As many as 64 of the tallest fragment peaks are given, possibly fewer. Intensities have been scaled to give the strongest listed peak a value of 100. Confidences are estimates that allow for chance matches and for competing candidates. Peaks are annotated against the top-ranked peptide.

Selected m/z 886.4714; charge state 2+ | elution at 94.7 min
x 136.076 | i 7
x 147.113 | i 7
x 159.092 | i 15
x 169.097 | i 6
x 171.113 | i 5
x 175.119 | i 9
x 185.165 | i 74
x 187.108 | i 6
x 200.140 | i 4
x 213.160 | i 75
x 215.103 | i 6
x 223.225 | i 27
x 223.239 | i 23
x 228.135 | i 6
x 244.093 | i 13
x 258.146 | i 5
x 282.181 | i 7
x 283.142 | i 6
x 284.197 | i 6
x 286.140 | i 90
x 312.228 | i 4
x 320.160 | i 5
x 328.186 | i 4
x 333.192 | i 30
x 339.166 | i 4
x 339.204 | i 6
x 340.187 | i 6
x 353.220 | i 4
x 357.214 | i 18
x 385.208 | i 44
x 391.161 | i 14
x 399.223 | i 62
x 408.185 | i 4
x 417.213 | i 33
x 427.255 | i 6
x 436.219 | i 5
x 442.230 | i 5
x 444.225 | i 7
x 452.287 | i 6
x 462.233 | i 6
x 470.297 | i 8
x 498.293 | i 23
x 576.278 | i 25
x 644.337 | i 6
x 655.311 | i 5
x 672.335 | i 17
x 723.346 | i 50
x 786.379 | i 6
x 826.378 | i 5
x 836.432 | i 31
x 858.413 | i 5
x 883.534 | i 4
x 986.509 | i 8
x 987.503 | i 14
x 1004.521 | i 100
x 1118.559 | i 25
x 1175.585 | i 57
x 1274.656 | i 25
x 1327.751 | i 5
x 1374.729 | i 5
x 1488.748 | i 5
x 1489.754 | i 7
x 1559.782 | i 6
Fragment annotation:
mz,ion
147.113,y1 +K
333.192,y2 +W
462.233,y3 +E
576.278,y4 +N
723.346,y5 +F
836.432,y6 +L
1004.521,y8 +PA
1118.559,y9 +N
1175.585,y10 +G
1274.656,y11 +V
1488.748,y13 +DV
1559.782,y14 +A
213.160,b2 +IV
284.197,b3 +A
399.223,b4 +D
498.293,b5 +V
444.225,y3-18
986.509,y8-18
185.165,a2
470.297,a5
169.097,int. PA
171.113,int. VA
187.108,int. DV-28
215.103,int. DV
244.093,int. NE
282.181,int. PAL
283.142,int. NPA
286.140,int. VAD
385.208,int. VADV
391.161,int. FNE
672.335,int. PALFNE
159.092,W immonium
1489.754,y13 13C
Proposed sequence: IVADVVGNPALFNEWK
Assignment confidence: 99%
Precursor error: -1.3 ppm; Share of listed intensity explained: 78%; Bond coverage: 13 of 15; Protein: Aspartate aminotransferase (KK1_031599, A0A151RW30); Protein positions: 315-330; Precursor neutral mass: 1770.928 Da; Residues whose order the peaks leave open: I1-V2, P9-A10

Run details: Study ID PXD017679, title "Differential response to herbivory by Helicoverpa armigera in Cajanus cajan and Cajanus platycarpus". Species sampled: Cajanus cajan. Experimental condition: material: leaf. Protein cleavage by trypsin. Acquisition was done on Q Exactive HF.